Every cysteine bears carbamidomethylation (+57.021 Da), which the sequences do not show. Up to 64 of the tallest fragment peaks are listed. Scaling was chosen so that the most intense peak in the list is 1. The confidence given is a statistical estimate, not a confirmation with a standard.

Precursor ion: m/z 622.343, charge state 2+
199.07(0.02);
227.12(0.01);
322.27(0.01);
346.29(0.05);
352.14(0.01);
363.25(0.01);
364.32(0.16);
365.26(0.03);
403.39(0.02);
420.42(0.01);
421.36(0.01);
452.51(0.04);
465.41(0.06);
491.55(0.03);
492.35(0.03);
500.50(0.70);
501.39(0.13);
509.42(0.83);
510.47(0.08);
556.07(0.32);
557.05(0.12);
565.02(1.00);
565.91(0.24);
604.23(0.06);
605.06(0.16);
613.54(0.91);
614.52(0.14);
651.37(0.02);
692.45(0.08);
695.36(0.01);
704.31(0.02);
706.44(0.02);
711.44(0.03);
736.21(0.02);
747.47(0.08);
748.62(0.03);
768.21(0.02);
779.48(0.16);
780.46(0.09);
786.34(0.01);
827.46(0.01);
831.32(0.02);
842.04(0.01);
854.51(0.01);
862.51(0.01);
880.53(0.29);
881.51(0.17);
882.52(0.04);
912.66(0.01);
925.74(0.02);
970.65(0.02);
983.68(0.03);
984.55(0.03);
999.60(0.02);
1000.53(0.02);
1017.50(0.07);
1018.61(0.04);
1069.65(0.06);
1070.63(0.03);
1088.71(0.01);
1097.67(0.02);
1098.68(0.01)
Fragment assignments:
- 403.39: y4
- 692.45: y6
- 779.48: y7
- 880.53: y8
- 1017.50: y9
- 509.42: y9²⁺
- 364.32: b3
- 465.41: b4
- 1097.67: b10
- 999.60: y9-H2O
- 500.50: y9-H2O²⁺
- 346.29: b3-H2O
- 1069.65: a10
- 613.54: prec-H2O²⁺
- 365.26: b3 13C
- 780.46: y7 13C
- 881.51: y8 13C
- 1018.61: y9 13C
- 1098.68: b10 13C
Matches: {"IIHTSVW(+3.99)AGQK": 0.90}
Mods: oxidation to kynurenine on W7
Chemical formula: C56H90N16O16
Calculated monoisotopic mass: 1242.6721 Da
Bond coverage: 6 of 10
Stretches of unproven order: V6-W7, A8-Q10

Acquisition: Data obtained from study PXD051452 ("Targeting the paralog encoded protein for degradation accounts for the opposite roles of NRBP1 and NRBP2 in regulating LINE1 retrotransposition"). Species of origin: Homo sapiens. Sample conditions: strain: MCF-7; material: cells; extract: immunoprecipitate, in-gel trypsin digest. For digestion, trypsin was used. The fragment scans are low resolution (about ±0.5 m/z).